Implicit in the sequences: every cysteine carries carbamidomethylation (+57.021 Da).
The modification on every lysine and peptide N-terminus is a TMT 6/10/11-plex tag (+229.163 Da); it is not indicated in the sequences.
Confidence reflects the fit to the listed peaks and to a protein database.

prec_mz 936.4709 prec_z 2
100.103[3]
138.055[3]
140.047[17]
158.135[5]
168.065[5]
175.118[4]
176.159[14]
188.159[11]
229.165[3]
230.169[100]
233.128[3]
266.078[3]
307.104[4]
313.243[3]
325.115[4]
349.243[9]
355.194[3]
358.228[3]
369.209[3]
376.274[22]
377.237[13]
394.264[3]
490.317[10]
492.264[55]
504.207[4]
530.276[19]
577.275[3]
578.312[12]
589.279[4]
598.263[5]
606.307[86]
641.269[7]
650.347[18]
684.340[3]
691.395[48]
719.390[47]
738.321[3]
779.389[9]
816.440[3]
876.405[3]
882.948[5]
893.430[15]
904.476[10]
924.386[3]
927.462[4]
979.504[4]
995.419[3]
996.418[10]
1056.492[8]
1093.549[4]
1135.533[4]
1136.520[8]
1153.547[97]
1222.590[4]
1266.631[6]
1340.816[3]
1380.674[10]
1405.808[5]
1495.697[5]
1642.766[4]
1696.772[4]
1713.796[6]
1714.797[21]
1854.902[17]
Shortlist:
1) FDNIPYNECNK, probability 99%
PTMs: only the fixed ones
Theoretical neutral mass: 1870.9289 Da
Share of listed intensity explained: 74%
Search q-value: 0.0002
Protein match: Dystroglycan 1 (NEMVEDRAFT_v1g244701, A7SEJ5)
Protein positions: 708-718
Protein's organism: Nematostella vectensis
Assignments:
- 230.169: cleaved tag
- 349.243: a1
- 376.274: y1
- 377.237: b1
- 490.317: y2
- 492.264: b2
- 504.207: internal PYNE
- 577.275: y7 2+
- 578.312: a3
- 589.279: b3-NH3
- 606.307: b3
- 650.347: y3
- 691.395: a4
- 719.390: b4
- 779.389: y4
- 816.440: b5
- 876.405: y5-NH3
- 893.430: y5
- 927.462: parent-H2O 2+
- 979.504: b6
- 1056.492: y6
- 1093.549: b7
- 1135.533: y7-H2O
- 1136.520: y7-NH3
- 1153.547: y7
- 1222.590: b8
- 1266.631: y8
- 1380.674: y9
- 1495.697: y10

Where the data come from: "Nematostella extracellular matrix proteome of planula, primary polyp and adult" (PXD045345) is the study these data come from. The sample was taken from Nematostella vectensis. Recorded for this sample: material: decellularized mesoglea (extracellular matrix). Digested with trypsin. The mass spectrometer was Q Exactive.